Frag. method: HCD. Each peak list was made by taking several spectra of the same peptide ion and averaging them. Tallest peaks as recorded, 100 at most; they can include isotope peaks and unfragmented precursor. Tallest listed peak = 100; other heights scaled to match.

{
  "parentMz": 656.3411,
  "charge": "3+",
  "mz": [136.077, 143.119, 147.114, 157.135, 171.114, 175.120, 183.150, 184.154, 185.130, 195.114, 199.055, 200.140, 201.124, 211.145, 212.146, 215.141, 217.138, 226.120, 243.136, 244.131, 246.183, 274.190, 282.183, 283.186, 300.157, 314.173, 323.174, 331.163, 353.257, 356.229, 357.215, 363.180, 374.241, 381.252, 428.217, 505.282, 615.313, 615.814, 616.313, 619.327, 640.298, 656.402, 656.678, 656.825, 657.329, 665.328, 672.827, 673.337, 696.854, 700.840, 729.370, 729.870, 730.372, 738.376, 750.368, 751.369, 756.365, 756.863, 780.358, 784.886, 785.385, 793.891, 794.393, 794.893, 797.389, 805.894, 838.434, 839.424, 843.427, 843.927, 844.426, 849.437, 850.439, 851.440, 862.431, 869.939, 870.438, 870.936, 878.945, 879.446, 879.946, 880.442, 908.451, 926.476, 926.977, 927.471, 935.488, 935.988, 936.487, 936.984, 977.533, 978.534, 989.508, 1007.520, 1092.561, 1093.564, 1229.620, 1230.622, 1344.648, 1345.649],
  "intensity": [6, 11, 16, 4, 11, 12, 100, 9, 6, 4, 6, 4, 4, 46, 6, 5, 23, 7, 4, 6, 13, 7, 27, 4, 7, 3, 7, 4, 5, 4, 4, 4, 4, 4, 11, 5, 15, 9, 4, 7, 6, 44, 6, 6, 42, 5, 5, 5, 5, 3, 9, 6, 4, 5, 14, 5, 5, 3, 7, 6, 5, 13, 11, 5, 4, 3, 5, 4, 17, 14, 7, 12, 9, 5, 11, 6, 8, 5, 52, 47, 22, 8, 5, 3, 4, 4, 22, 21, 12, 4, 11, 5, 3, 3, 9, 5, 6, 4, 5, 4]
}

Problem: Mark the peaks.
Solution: AV-CO internal at 143.119 | y1 at 147.114 | LA-CO internal at 157.135 | AV internal at 171.114 | a2 at 183.150 | a2 13C at 184.154 | LA internal at 185.130 | b2 at 211.145 | b2 13C at 212.146 | EL-CO internal at 215.141 | EL internal at 243.136 | DK internal at 244.131 | y2 at 246.183 | b3 at 282.183 | b3 13C at 283.186 | AVE internal at 300.157 | a4 at 353.257 | y3-H2O at 356.229 | y3-NH3 at 357.215 | y3 at 374.241 | b4 at 381.252 | y4 at 505.282 | y10^2 at 615.313 | y10^2 13C at 615.814 | y10^2 13C2 at 616.313 | y5 at 619.327 | y11^2 at 672.827 | y11^2 13C at 673.337 | y12^2 at 729.370 | y12^2 13C at 729.870 | y12^2 13C2 at 730.372 | y6 at 750.368 | y6 13C at 751.369 | y13-H2O^2 at 784.886 | y13-H2O^2 13C at 785.385 | y13^2 at 793.891 | y13^2 13C at 794.393 | y13^2 13C2 at 794.893 | b14^2 at 797.389 | y14^2 at 843.427 | y14^2 13C at 843.927 | y14^2 13C2 at 844.426 | y7 at 849.437 | y7 13C at 850.439 | y7 13C2 at 851.440 | y15-H2O^2 at 869.939 | y15-NH3^2 at 870.438 | y15-NH3^2 13C at 870.936 | y15^2 at 878.945 | y15^2 13C at 879.446 | y15^2 13C2 at 879.946 | y15^2 13C3 at 880.442 | y16-H2O^2 at 926.476 | y16-H2O^2 13C at 926.977 | y16-H2O^2 13C2 at 927.471 | y16^2 at 935.488 | y16^2 13C at 935.988 | y16^2 13C2 at 936.487 | y16^2 13C3 at 936.984 | y8 at 977.533 | y8 13C at 978.534 | y9 at 1092.561 | y9 13C at 1093.564 | y10 at 1229.620 | y10 13C at 1230.622 | y11 at 1344.648 | y11 13C at 1345.649

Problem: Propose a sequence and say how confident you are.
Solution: PLAVELDHDKVMNMQVK (firm)